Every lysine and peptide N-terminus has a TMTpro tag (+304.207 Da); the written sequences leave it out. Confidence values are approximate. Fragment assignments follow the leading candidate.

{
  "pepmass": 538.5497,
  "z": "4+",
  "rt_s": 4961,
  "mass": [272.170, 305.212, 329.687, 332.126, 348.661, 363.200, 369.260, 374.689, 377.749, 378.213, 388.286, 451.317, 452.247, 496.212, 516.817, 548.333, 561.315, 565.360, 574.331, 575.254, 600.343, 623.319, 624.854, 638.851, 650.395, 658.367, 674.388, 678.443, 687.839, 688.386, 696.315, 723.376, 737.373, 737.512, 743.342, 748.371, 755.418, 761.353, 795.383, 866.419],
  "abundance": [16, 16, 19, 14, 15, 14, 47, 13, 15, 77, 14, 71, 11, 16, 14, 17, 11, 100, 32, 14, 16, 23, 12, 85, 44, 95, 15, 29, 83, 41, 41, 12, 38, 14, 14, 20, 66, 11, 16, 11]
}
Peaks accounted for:
m/z 305.212: tag ion
m/z 369.260: b1 2+
m/z 451.317: y1
m/z 516.817: b4-H3PO4 2+
m/z 548.333: y2-NH3
m/z 565.360: y2
m/z 574.331: b5-H3PO4 2+
m/z 623.319: b5 2+
m/z 638.851: b6-H3PO4 2+
m/z 678.443: y3
m/z 687.839: b6 2+
m/z 688.386: b7-H3PO4 2+
m/z 737.373: b7 2+
m/z 737.512: b1
Possible peptides:
1. KPS[+79.9663]EDEVLNK (confident)
Modifications: phosphorylation on S3; Formula: C73[13C]21H159N16[15N]6O31P; Matched intensity: 49%; Bonds covered: 6 of 9; Neutral mass: 2150.170 Da; Order not fixed by the main ion series: P2-D5

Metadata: Recorded for this sample: fraction: 5. Protein digestion was performed with trypsin. Fragmentation was carried out by HCD.